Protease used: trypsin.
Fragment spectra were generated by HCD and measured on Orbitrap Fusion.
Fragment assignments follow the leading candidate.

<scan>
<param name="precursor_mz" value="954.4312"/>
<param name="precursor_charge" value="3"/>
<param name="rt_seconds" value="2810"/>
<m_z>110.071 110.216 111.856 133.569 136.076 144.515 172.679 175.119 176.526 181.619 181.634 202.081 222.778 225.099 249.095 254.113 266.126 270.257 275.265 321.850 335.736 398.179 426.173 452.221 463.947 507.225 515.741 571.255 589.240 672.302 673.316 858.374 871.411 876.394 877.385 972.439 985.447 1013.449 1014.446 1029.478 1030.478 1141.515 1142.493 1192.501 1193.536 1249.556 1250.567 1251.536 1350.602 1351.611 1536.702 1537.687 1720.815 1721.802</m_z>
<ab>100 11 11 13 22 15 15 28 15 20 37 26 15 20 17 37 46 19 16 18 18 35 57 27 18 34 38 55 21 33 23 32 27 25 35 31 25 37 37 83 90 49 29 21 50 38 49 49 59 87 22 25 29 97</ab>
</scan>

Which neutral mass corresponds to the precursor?
The value is 2860.272 Da, the product of (m/z − 1.00728) and 3.

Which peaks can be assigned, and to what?
175.119: y1 +R; 452.221: y3 +YN; 672.302: y5 +GY; 871.411: y7 +AQ; 972.439: y8 +T; 1029.478: y9 +G; 1249.556: y11 +GY; 1350.602: y12 +T; 1536.702: y14 +SV; 1720.815: y16 +PS; 202.081: b2 +SN; 426.173: b4 +SH; 589.240: b5 +Y; 876.394: b8 +TSV; 1013.449: b9 +H; 507.225: b9++; 1141.515: b10 +Q; 571.255: b10++; 858.374: b8-H2O; 398.179: a4; 985.447: a9; 225.099: internal SH; 266.126: internal HQ; 110.071: immonium H; 136.076: immonium Y; 1014.446: b9 iso1; 1030.478: y9 iso1; 1250.567: y11 iso1; 1351.611: y12 iso1

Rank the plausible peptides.
SNSHYTSVHQPSSVTGYGTAQGYYNR (confident, 99%)

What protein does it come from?
YTH domain-containing protein ECT2 (ECT2, Q9LJE5), residues 292 to 317 (other genes whose proteins hold it: 1).

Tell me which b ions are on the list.
b2, b4, b5, b8, b9 and b10.

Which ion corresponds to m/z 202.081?
At m/z 202.081: b2, corresponding to the first 2 residues (SN), charge 1+.